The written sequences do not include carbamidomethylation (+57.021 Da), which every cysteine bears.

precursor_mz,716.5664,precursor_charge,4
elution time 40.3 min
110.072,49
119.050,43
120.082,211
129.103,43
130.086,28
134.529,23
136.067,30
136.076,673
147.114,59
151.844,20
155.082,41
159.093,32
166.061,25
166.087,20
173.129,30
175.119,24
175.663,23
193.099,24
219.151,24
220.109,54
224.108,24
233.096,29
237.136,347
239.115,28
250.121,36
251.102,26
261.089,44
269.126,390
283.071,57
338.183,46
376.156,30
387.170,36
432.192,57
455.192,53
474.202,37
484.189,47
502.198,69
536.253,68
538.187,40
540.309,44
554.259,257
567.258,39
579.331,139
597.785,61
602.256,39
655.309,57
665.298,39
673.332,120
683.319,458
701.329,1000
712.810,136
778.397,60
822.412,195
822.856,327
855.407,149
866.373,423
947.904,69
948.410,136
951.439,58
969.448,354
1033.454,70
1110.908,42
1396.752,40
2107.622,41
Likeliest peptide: VHTTDFPGNYSGYDDAWDQDRFEK
Confidence in the match: 99%
Other contenders: none close
Mods: none | Bond coverage: 13 of 23 | Protein match: DNA-directed RNA polymerases I and III subunit RPAC1 (POLR1C, O15160) | Location: 24-47 | Species: Homo sapiens
Assignments: Imm-H at 110.072, Imm-F at 120.082, y1-H2O at 129.103, y1-NH3 at 130.086, Imm-Y at 136.076, y1 at 147.114, internal PG at 155.082, Imm-W at 159.093, b2 at 237.136, internal HT at 239.115, internal YS at 251.102, internal PGN at 269.126, b3 at 338.183, internal PGNY at 432.192, internal HTTD at 455.192, b5-H2O at 536.253, b5 at 554.259, y4 at 579.331, y9++ at 597.785, a6 at 673.332, b6-H2O at 683.319, b6 at 701.329, y11++ at 712.810, y6 at 822.412, y13++ at 822.856, b8 at 855.407, y14++ at 866.373, y15++ at 947.904, y15++ iso1 at 948.410, b9-H2O at 951.439, b9 at 969.448

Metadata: Species: Homo sapiens. The method of fragmentation was HCD.